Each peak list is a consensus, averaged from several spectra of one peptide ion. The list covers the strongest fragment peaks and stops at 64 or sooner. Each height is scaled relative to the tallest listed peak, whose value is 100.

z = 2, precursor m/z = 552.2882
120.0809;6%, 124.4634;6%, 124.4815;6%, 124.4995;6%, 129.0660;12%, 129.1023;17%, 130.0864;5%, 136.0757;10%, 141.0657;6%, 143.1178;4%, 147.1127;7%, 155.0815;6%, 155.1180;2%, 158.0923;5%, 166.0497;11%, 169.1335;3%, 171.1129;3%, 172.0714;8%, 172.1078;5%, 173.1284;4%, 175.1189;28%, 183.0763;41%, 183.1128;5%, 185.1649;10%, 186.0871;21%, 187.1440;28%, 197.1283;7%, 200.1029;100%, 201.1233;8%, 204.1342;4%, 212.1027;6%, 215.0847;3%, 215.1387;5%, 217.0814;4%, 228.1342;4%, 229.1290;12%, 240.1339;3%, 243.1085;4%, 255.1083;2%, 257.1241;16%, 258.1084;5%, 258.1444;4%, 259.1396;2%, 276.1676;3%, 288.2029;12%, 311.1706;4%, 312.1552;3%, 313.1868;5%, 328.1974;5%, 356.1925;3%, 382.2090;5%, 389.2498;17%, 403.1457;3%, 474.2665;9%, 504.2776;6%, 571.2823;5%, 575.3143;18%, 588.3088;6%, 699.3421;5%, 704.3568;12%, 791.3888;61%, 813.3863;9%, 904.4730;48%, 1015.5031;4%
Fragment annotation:
* 175.1189 = y1
* 276.1676 = y2
* 389.2498 = y3
* 504.2776 = y4
* 575.3143 = y5
* 704.3568 = y6
* 791.3888 = y7
* 904.4730 = y8
* 200.1029 = b2
* 313.1868 = b3
* 158.0923 = y1-NH3
* 259.1396 = y2-NH3
* 1015.5031 = y9-NH3
* 183.0763 = b2-NH3
* 382.2090 = b4-H2O
* 172.1078 = a2
* 173.1284 = IS-CO internal
* 183.1128 = IS-H2O internal
* 187.1440 = IT-CO internal
* 197.1283 = IT-H2O internal
* 201.1233 = IS internal
* 215.1387 = IT internal
* 217.0814 = SE internal
* 403.1457 = SEAD internal
Peptide candidates:
  AQISEADITR (confident)
Modifications: none; Calculated mass: 1102.5619 Da; Backbone bonds with an ion: 8 of 9; Residues the ladder does not order: A1-Q2

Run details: Organism(s): Escherichia coli. The spectra were recorded with HCD fragmentation.